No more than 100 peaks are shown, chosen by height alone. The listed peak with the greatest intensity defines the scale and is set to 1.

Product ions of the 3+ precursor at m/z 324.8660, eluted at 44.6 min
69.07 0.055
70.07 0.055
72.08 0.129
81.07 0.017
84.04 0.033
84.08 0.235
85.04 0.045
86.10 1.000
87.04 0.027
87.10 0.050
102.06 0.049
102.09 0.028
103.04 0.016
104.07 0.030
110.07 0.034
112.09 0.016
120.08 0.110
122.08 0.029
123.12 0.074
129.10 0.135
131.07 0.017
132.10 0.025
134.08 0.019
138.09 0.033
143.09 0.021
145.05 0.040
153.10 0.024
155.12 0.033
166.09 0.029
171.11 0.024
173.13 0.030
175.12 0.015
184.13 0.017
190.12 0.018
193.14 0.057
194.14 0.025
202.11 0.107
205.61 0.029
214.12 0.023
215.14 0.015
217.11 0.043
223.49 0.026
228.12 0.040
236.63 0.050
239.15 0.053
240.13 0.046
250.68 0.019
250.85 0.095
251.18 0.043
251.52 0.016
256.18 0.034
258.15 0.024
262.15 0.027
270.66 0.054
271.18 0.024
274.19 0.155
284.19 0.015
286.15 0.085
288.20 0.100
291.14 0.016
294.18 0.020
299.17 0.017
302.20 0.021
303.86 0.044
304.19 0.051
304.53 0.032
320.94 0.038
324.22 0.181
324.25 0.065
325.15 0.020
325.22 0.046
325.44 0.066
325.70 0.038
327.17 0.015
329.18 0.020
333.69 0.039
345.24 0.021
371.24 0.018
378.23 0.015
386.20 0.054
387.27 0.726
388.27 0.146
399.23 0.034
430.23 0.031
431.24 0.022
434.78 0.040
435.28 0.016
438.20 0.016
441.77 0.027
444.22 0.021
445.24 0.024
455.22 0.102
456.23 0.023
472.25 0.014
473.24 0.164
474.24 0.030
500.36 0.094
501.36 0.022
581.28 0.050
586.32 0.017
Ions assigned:
- 132.10: y1
- 288.20: y2
- 387.27: y3
- 500.36: y4
- 250.68: y4^2
- 258.15: b2
- 329.18: b3
- 386.20: b4
- 473.24: b5
- 586.32: b6
- 240.13: b2-18
- 455.22: b5-18
- 228.12: b5-18^2
- 445.24: a5
- 256.18: int(VR)
- 72.08: imm(V)
- 84.04: imm(E-18)
- 84.08: imm(K-17)
- 86.10: imm(L/I)
- 102.06: imm(E)
- 112.09: imm(R-17)
- 87.10: imm(L/I) iso1
- 388.27: y3 iso1
- 456.23: b5-18 iso1
- 474.24: b5 iso1
- 501.36: y4 iso1
Ranking:
#1 KEAGSIVRL: confident
Elemental formula: C42H77N13O13
Precursor mass error: -0.2 ppm
Neutral mass: 971.576 Da
Order not shown by the fragments: K1-E2

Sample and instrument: The analysed material came from Homo sapiens. The sample: strain: HMy2.C1R transfected with HLA-B*40:02; material: B lymphoblastoid cells; extract: HLA class I-bound peptides (W6/32 immunoaffinity, acid elution). The peptides were not produced by a protease digestion step. Tandem mass spectra were obtained on Q Exactive by means of HCD fragmentation.